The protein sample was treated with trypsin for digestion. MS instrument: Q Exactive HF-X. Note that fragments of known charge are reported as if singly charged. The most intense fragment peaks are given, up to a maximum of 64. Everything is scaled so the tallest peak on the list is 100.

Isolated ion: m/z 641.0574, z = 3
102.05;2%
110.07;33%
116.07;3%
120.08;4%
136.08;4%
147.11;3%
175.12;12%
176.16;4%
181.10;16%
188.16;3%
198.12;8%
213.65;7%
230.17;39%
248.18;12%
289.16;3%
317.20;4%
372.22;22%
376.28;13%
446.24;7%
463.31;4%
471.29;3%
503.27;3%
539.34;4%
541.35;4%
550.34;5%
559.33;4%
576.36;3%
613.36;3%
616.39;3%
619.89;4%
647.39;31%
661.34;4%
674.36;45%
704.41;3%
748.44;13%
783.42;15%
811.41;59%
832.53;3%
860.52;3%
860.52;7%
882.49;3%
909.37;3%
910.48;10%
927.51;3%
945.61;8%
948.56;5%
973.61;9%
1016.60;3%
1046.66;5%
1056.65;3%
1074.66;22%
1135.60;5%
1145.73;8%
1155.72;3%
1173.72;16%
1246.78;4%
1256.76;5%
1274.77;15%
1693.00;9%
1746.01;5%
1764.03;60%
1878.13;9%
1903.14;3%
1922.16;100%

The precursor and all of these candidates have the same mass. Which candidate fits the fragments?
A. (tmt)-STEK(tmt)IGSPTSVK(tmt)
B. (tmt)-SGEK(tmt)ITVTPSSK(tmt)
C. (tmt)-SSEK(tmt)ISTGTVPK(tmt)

B. The matched b and y ions number 3 for A, 13 for B and 2 for C.

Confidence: very strong, 98%
Annotation:
376.28	y1+
463.31	y2+
550.34	y3+
647.39	y4+
748.44	y5+
948.56	y7+
317.20	b1+
503.27	b3+
860.52	b4+
973.61	b5+
1074.66	b6+
1173.72	b7+
1274.77	b8+
1056.65	b6-H2O+
1155.72	b7-H2O+
1256.76	b8-H2O+
832.53	a4+
945.61	a5+
1046.66	a6+
1145.73	a7+
1246.78	a8+
102.05	imm. E
230.17	whole tag